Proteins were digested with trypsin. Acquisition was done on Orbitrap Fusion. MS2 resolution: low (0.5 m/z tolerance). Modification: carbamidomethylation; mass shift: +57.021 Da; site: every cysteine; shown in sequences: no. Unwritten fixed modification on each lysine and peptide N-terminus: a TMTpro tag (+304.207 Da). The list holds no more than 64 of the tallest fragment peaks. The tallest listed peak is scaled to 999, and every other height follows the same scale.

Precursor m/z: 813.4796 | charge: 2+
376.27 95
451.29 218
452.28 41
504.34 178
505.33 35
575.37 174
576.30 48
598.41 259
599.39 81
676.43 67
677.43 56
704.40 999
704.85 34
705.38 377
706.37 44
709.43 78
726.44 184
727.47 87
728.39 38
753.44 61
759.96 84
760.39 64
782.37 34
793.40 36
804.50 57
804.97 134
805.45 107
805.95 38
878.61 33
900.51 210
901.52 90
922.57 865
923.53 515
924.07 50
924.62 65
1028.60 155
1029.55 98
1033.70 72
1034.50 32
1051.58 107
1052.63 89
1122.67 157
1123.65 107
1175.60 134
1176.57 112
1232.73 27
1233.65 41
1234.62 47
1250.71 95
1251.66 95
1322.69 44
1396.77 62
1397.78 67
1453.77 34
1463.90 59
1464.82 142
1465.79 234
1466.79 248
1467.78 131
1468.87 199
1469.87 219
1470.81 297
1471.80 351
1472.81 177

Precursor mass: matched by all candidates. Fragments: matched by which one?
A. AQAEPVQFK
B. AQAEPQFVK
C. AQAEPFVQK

Select A (AQAEPVQFK). A count of matched b and y ions gives 14 for A, 10 for B and 10 for C.

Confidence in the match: very strong
Annotation: b4 (704.40) | y5 (922.57) | y5 iso1 (923.53) | y2 (598.41) | y1 (451.29) | b6 (900.51) | y3 (726.44) | b2 (504.34) | b3 (575.37) | y7 (1122.67) | b7 (1028.60) | b8 (1175.60) | b8 iso1 (1176.57) | precursor-NH3 2+ (805.45) | y6 (1051.58) | y7 iso1 (1123.65) | b7 iso1 (1029.55) | y8 (1250.71) | b1 (376.27) | b6 iso1 (901.52) | y6 iso1 (1052.63) | y3 iso1 (727.47) | y2 iso1 (599.39) | y3-NH3 (709.43) | y6-H2O (1033.70) | a4 (676.43) | precursor-H2O 2+ (804.50) | b3 iso1 (576.30) | y1 iso1 (452.28) | y8-NH3 (1233.65) | b2 iso1 (505.33) | y8-H2O (1232.73)